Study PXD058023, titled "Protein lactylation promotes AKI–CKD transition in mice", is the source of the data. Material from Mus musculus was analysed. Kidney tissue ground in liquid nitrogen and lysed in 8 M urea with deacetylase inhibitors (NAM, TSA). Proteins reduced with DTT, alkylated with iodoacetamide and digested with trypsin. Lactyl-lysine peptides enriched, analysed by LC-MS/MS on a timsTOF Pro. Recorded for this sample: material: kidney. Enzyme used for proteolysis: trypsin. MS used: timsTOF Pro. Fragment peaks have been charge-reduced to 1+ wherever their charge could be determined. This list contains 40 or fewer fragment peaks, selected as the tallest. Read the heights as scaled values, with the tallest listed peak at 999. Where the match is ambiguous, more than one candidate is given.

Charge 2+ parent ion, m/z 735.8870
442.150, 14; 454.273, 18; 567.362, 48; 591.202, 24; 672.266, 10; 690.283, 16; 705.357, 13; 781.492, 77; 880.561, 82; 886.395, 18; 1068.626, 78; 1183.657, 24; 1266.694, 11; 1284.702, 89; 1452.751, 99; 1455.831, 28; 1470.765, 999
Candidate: ADTDGMVK[hydroxyisobutyryl]ILGHK
Conf.: fairly confident
Mods: hydroxyisobutyrylation on K8; Theoretical neutral mass: 1469.7548 Da; Error: +3.1 ppm; Matched intensity: 91%; Bonds covered: 7 of 12; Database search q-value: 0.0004; Observed mass: 1469.759 Da; Termini: one end was not made by the enzyme
Peak assignments:
mz,ion
1470.765,p
1284.702,y11
880.561,y7
1068.626,y9
781.492,y6
567.362,y5
591.202,b6
1183.657,y10
454.273,y4
886.395,b8-H2O
690.283,b7
442.150,b5-H2O
1266.694,y11-H2O
672.266,b7-H2O